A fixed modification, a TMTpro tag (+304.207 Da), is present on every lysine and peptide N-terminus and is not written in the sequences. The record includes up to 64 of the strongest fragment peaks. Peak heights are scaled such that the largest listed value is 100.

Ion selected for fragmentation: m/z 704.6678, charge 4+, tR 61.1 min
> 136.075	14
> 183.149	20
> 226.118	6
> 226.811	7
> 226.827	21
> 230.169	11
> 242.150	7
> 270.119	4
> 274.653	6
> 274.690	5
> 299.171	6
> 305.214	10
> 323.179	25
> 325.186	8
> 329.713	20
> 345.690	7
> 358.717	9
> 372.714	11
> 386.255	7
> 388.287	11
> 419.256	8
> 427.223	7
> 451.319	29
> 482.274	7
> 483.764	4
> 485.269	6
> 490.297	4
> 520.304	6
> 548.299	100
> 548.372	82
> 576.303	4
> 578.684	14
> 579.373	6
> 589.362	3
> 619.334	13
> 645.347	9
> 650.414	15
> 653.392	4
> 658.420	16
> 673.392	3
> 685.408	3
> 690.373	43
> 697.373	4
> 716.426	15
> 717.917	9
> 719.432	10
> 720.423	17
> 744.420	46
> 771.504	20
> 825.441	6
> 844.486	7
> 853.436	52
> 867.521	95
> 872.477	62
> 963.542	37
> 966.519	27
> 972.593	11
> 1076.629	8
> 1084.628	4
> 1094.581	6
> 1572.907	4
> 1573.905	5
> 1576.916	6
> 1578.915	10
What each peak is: y1 = 451.319; y2 = 579.373; y3 = 650.414; y6 = 963.542; y6 2+ = 482.274; y7 = 1076.629; y10 2+ = 867.521; y10 3+ = 578.684; y12 2+ = 972.593; b1 = 419.256; b2 = 548.299; b3 = 645.347; b4 = 744.420; b5 = 872.477; a2 = 520.304; a4 = 716.426; a5 = 844.486; int(QP) = 226.118; int(PVQ) = 325.186; int(PQK) = 658.420; int(IPQK) = 771.504; cleaved tag = 305.214
Assignment: NEPVQPIPQKLPTDAQK
Confidence: confident, 99%
Formula: C108[13C]21H214N26[15N]6O36; Error: -0.1 ppm; Intensity explained: 50%; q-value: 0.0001; Measured neutral mass: 2814.642 Da
Likely co-fragmented peptide: ANEAYLQGQLGNPK, charge 3, m/z 704.40; its peaks: b2 = 490.297; y2 = 548.372; b3 = 619.334; b4 = 690.373; y4 = 719.432; b5 = 853.436; b6 = 966.519; b7 = 1094.581

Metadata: Digestion protease: trypsin. Acquisition instrument: Orbitrap Fusion Lumos.